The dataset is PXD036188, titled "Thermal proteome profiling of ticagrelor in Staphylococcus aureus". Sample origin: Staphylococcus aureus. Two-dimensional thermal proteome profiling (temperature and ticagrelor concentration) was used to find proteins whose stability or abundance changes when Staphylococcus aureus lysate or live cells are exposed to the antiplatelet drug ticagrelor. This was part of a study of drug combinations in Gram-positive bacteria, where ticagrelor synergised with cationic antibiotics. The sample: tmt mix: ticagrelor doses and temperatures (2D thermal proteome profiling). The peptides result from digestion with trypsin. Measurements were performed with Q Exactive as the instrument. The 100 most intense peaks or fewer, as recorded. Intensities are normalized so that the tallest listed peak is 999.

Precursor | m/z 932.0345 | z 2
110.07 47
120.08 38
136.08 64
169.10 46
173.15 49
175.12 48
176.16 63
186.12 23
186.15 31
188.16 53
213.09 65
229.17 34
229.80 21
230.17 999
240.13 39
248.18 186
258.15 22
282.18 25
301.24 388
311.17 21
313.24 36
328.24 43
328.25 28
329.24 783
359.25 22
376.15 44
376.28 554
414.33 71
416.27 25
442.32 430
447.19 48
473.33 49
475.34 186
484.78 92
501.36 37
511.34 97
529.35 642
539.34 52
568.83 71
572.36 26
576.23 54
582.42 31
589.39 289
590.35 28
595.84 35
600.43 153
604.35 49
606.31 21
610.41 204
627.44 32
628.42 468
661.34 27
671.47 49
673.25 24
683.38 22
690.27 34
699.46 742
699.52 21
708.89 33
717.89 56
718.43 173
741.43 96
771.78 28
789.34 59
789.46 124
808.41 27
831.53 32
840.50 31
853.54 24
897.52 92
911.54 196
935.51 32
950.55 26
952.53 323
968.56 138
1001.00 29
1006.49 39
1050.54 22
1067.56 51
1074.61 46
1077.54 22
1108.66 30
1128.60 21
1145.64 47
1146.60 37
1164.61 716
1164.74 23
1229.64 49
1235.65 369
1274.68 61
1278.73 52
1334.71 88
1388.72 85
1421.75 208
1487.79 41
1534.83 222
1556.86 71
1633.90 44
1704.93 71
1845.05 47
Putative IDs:
* (tmt)-VISVAPDYAENVK(tmt) (confidence 0.99)
PTMs: a TMT 6/10/11-plex tag on the N-terminus and a TMT 6/10/11-plex tag on K13
Formula: C79[13C]8H141N17[15N]2O25
Error: -0.6 ppm
Explained intensity: 79%
Cleavages seen: 12 of 12
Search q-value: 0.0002
Order not shown by the fragments: none
Assigned peaks: 136.08 = Imm-Y, 169.10 = int. AP, 213.09 = int. PD, 230.17 = intact tag, 240.13 = int. SVA-H2O, 258.15 = int. SVA, 301.24 = a(1), 329.24 = b(1), 359.25 = y(1)-NH3, 376.15 = int. PDY, 376.28 = y(1), 414.33 = a(2), 442.32 = b(2), 447.19 = int. APDY, 475.34 = y(2), 501.36 = a(3), 511.34 = b(3)-H2O, 529.35 = b(3), 572.36 = y(3)-NH3, 576.23 = int. PDYAE, 589.39 = y(3), 600.43 = a(4), 610.41 = b(4)-H2O, 628.42 = b(4), 671.47 = a(5), 690.27 = int. PDYAEN, 699.46 = b(5), 718.43 = y(4), 789.46 = y(5), 911.54 = b(7), 935.51 = y(6)-NH3, 952.53 = y(6), 1050.54 = y(7)-NH3, 1067.56 = y(7), 1074.61 = b(8), 1145.64 = b(9), 1146.60 = y(8)-H2O, 1164.61 = y(8), 1235.65 = y(9), 1274.68 = b(10), 1334.71 = y(10), 1388.72 = b(11), 1421.75 = y(11), 1487.79 = b(12), 1534.83 = y(12)